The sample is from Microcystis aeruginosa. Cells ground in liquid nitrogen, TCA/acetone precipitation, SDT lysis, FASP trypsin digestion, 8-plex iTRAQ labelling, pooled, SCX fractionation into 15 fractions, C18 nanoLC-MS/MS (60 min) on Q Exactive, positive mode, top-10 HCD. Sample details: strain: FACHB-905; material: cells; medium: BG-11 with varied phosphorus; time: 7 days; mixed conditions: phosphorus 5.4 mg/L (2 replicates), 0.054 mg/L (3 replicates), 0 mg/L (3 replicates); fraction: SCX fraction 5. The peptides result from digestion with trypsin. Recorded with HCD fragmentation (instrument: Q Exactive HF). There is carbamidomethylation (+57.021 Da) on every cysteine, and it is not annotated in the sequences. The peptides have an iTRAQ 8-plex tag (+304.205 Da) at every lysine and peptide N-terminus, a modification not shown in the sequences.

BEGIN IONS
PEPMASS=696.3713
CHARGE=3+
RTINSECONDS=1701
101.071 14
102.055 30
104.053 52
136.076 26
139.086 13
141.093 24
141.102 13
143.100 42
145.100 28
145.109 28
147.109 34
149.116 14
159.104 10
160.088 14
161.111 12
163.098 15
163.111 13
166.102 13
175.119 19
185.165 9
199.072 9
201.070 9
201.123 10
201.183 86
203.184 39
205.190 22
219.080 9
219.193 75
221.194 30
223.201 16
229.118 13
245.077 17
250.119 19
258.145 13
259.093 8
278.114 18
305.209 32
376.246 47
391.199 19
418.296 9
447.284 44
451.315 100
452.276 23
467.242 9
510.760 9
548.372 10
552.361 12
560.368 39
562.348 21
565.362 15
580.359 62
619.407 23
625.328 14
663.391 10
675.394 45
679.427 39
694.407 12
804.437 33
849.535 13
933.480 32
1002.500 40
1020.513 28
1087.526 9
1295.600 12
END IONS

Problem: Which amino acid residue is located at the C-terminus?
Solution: Lysine, i.e. K.

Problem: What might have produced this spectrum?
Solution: AAIDEESMSGLVEK [0.99]

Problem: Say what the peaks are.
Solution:
102.06  imm. E
104.05  imm. M
258.15  int SGL
305.21  whole tag
376.25  b1
447.28  b2
451.32  y1
560.37  b3
562.35  y2-H2O
580.36  y2
675.39  b4
679.43  y3
804.44  b5
849.54  y5
933.48  b6
1002.50  b7-H2O
1020.51  b7
1295.60  b10

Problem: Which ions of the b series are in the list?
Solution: b1, b2, b3, b4, b5, b6, b7 and b10.

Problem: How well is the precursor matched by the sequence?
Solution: The theoretical m/z is 696.3765, which gives an error of -7.5 ppm.